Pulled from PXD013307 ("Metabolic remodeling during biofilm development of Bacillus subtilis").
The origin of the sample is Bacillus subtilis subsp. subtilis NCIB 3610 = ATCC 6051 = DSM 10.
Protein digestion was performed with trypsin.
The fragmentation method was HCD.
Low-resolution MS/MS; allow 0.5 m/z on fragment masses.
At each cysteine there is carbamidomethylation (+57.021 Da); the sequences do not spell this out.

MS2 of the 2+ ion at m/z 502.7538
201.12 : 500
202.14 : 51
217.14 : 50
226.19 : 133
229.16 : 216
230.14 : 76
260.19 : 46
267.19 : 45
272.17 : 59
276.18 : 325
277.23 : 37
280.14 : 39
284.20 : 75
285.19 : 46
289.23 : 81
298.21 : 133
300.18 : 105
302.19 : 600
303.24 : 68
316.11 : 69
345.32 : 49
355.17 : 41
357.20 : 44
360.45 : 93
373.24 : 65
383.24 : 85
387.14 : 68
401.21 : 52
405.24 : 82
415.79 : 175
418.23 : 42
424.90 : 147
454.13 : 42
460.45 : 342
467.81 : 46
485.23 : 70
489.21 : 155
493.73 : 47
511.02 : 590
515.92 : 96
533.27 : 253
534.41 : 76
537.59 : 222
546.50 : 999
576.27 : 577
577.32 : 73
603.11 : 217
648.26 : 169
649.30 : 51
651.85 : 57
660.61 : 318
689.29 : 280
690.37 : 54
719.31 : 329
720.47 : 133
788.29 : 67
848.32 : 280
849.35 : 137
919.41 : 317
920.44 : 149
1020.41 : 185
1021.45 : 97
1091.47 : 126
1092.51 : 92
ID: ESVISAENR (90%)
Modified residues: none; Theoretical neutral mass: 1003.4934 Da; Share of listed intensity explained: 17%; Bond coverage: 6 of 8; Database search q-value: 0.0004; Protein match: 5-amino-6-(5-phospho-D-ribitylamino)uracil phosphatase YwtE (ywtE, P96741); Protein's organism: Bacillus subtilis; Measured neutral mass: 1003.493 Da; Order not fixed by the main ion series: E1-S2, N8-R9
Peak labels: 289.23 is y2 | 418.23 is y3 | 489.21 is y4 | 576.27 is y5 | 689.29 is y6 | 345.32 is y6++ | 788.29 is y7 | 217.14 is b2 | 316.11 is b3 | 272.17 is y2-NH3 | 298.21 is b3-H2O | 493.73 is prec-H2O++ | 577.32 is y5 isotope | 690.37 is y6 isotope